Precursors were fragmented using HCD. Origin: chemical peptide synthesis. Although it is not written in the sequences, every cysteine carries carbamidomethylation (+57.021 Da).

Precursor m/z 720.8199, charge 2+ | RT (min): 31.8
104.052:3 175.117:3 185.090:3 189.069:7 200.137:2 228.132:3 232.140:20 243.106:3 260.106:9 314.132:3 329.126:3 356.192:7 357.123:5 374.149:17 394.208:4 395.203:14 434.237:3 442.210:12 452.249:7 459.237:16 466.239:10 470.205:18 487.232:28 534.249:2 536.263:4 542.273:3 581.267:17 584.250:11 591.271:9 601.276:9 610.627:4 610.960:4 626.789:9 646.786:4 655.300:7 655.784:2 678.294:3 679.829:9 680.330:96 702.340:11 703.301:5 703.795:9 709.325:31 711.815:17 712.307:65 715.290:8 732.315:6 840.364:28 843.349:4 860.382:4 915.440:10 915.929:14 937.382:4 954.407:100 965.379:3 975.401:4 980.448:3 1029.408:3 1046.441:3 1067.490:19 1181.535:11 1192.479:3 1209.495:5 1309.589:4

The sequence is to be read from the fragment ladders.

In neutral form, the 2+ precursor at m/z 720.8199 has a mass of 1439.625 Da.

Beginning at water plus a proton (19.018), read the y ions from the C-terminus:
y1 175.117: +156.099 = R
y2 232.140: +57.023 = G
y3 395.203: +163.063 = Y
y4 466.239: +71.036 = A
y5 581.267: +115.028 = D
y6 709.325: +128.058 = Q
y7 840.364: +131.039 = M
y8 954.407: +114.043 = N
y9 1067.490: +113.083 = L/I
y10 1181.535: +114.045 = N
y ion 1309.589: +128.054 = a gap, perhaps Q, or A + G
Interval from the last y ion to the full peptide (MH+): 131.04 = M

Stepping through the b ions from the N-terminus, beginning from a proton (1.007):
b2 189.069: +188.062 = a gap, perhaps G + M, or S + T
b3 260.106: +71.037 = A
b4 374.149: +114.043 = N
b5 487.232: +113.083 = L/I
b6 601.276: +114.044 = N
b7 732.315: +131.039 = M
b9 975.401: +243.086 = a gap, perhaps D + Q, or E + N, or G + W
b10 1046.441: +71.040 = A
b11 1209.495: +163.054 = Y
Final b -> MH+ less water: 213.13 = a gap, perhaps G + R, or N + V

Across the two ladders, b 189.069 to the complement of y 1309.589: 57.02 = G

The matching peptide is MGANINMQDAYGR; 1439.629 Da is its calculated mass. The ladders do not distinguish L from I.

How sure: 99%
Annotation: 175.12 is y1, 232.14 is y2, 395.20 is y3, 466.24 is y4, 581.27 is y5, 709.33 is y6, 840.36 is y7, 954.41 is y8, 1067.49 is y9, 534.25 is y9^2, 1181.54 is y10, 591.27 is y10^2, 626.79 is y11^2, 1309.59 is y12, 655.30 is y12^2, 189.07 is b2, 260.11 is b3, 374.15 is b4, 487.23 is b5, 601.28 is b6, 732.32 is b7, 975.40 is b9, 1046.44 is b10, 1209.50 is b11, 937.38 is y8-NH3, 646.79 is y12-NH3^2, 357.12 is b4-NH3, 470.21 is b5-NH3, 584.25 is b6-NH3, 715.29 is b7-NH3, 843.35 is b8-NH3, 1029.41 is b10-NH3, 1192.48 is b11-NH3, 459.24 is a5, 711.82 is precursor-H2O^2, 712.31 is precursor-NH3^2, 200.14 is int NI-CO, 228.13 is int NI, 243.11 is int GAN, 356.19 is int GANI, 104.05 is imm. M